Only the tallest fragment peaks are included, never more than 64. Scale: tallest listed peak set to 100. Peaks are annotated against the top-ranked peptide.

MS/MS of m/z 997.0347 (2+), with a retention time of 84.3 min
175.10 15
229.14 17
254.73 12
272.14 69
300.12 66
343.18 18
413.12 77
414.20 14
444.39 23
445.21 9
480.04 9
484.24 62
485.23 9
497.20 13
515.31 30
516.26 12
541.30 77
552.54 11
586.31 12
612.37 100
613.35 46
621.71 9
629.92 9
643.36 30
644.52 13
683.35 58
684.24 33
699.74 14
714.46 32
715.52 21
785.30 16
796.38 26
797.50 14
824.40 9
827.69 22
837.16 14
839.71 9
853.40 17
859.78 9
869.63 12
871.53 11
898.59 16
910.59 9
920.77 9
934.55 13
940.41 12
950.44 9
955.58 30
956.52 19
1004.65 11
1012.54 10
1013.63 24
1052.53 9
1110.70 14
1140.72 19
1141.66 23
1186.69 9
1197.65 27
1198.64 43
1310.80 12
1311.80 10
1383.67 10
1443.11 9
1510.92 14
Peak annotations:
175.10,y1 +R
272.14,y2 +P
343.18,y3 +A
444.39,y4 +T
515.31,y5 +A
586.31,y6 +A
643.36,y7 +G
714.46,y8 +A
898.59,y10 +AI
955.58,y11 +G
1012.54,y12 +G
1140.72,y14 +GA
1197.65,y15 +G
1310.80,y16 +I
229.14,b3 +(carb)-AGG
300.12,b4 +A
413.12,b5 +L
484.24,b6 +A
541.30,b7 +G
612.37,b8 +A
683.35,b9 +A
796.38,b10 +I
853.40,b11 +G
910.59,b12 +G
414.20,b5 M+1
445.21,y4 M+1
485.23,b6 M+1
516.26,y5 M+1
613.35,b8 M+1
644.52,y7 M+1
684.24,b9 M+1
797.50,b10 M+1
956.52,y11 M+1
1311.80,y16 M+1
Assignment: (carb)-AGGALAGAAIGGAGGAIAGAATAPR (0.90)
Mass error: +2.4 ppm
Bond coverage: 21 of 24
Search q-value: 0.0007
Protein match: Glycine zipper domain-containing protein (KEC54_04725, A0AAX3WHR9)
Order not fixed by the main ion series: A1-G3, A16-I17

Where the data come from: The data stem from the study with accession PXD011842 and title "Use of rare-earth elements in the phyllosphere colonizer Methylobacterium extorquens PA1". The sample originates from Methylorubrum extorquens PA1. Experimental condition: strain: PA1; material: bacterial cells. Digestion was done with trypsin. Fragmentation by HCD; spectra measured on Orbitrap Fusion. Fragment tolerance: 0.5 m/z.